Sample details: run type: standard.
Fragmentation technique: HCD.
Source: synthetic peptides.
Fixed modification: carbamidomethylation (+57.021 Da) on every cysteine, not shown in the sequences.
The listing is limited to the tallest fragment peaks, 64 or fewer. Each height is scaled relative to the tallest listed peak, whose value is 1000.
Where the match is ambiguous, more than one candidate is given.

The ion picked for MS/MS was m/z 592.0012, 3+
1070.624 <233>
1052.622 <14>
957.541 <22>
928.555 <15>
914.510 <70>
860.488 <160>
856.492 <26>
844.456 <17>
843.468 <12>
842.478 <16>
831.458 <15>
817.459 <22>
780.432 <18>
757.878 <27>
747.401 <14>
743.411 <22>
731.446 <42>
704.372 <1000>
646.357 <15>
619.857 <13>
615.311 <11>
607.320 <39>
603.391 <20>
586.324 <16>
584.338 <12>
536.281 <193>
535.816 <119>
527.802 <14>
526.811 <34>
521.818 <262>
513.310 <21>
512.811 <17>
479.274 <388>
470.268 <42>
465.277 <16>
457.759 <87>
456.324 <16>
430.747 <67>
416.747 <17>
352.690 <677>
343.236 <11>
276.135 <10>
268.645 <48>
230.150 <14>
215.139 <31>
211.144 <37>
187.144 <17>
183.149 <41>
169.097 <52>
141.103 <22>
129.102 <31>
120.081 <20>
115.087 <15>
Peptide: LTKIFQEPLPAPTYR
Assignment confidence: very high, 99%
Modifications: none; Formula: C84H132N20O22; Observed mass: 1772.982 Da
Fragment assignments: 120.081: imm. F, 141.103: int. PA-CO, 169.097: int. PA, 183.149: int. PL-CO, 187.144: a2+, 211.144: int. PL, 215.139: b2+, 230.150: int. TK, 268.645: y4++, 276.135: int. FQ, 343.236: b3+, 352.690: y6++, 430.747: b7++, 457.759: y8++, 470.268: b8-H2O++, 479.274: b8++, 526.811: b9-H2O++, 535.816: b9++, 536.281: y4+, 584.338: b10++, 586.324: parent-NH3+++, 603.391: b5+, 607.320: y5+, 619.857: b11++, 704.372: y6+, 731.446: b6+, 780.432: y13++, 817.459: y7+, 842.478: b7-H2O+, 843.468: b7-NH3+, 860.488: b7+, 914.510: y8+, 957.541: b8+, 1052.622: b9-H2O+, 1070.624: b9+